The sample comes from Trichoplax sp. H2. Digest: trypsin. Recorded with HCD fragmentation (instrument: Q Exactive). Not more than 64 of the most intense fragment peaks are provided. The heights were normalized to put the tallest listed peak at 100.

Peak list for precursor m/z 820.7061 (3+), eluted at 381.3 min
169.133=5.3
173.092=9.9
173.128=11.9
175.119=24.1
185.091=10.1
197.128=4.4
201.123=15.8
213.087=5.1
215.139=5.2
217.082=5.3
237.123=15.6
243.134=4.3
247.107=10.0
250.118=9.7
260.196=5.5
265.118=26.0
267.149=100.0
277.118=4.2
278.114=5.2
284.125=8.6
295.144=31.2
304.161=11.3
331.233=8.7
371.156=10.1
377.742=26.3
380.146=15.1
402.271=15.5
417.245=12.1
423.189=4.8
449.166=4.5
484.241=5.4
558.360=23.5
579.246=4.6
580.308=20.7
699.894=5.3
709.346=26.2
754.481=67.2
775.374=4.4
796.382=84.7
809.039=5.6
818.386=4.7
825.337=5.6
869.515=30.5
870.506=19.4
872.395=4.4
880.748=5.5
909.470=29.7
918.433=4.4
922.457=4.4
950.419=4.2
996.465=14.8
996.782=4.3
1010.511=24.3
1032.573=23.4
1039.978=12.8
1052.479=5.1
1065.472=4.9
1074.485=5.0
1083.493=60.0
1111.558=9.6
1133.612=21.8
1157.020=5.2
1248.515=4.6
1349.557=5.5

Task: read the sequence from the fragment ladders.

Precursor (3+) at m/z 820.7061: neutral mass 2459.096 Da.

From the C-terminus, the y series, with water plus one proton (19.018) as its origin:
y1 175.119: +156.101 = R
y2 304.161: +129.042 = E
y3 417.245: +113.084 = L/I
y4 580.308: +163.063 = Y
y5 709.346: +129.038 = E
y6 796.382: +87.036 = S
y7 909.470: +113.088 = L/I
y8 1010.511: +101.041 = T
y9 1111.558: +101.047 = T
How far from the last y ion to MH+? 1348.55 = an open gap

b series from the N-terminal end, starting value H+ (1.007):
b2 295.144: +294.137 = possibly F + F
b ion 1248.515: +953.371 = an open gap
b ion 1349.557: +101.042 = T

From these steps alone: <294.137><953.371>TTTLSEYLER. L stands for leucine or isoleucine, which have the same mass.

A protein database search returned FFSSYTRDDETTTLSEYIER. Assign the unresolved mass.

FF weighs 294.137, for the gap of 294.137.
SSYTRDDE weighs 953.373, for the gap of 953.371.
The peptide's calculated mass is 2459.113 Da.

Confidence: probable
Assignments: 173.128 = int LS-CO; 175.119 = y1+; 197.128 = int TL-H2O; 201.123 = int LS; 215.139 = int TL; 217.082 = int SE; 237.123 = int YT-CO; 243.134 = int IE; 247.107 = int YT-H2O; 265.118 = int YT; 267.149 = a2+; 295.144 = b2+; 304.161 = y2+; 380.146 = int SEY; 417.245 = y3+; 580.308 = y4+; 709.346 = y5+; 796.382 = y6+; 872.395 = b7-NH3+; 909.470 = y7+; 996.465 = y16++; 1010.511 = y8+; 1039.978 = y17++; 1074.485 = y18-H2O++; 1083.493 = y18++; 1111.558 = y9+; 1157.020 = y19++; 1248.515 = b10+; 1349.557 = b11+
Likely also present: ATESLGDFEVNYTYDPVGVAALK, charge 3, m/z 820.41; its peaks: 173.092 = b2+; 260.196 = y2+; 331.233 = y3+; 402.271 = y4+; 558.360 = y6+; 754.481 = y8+; 1032.573 = y10+; 1133.612 = y11+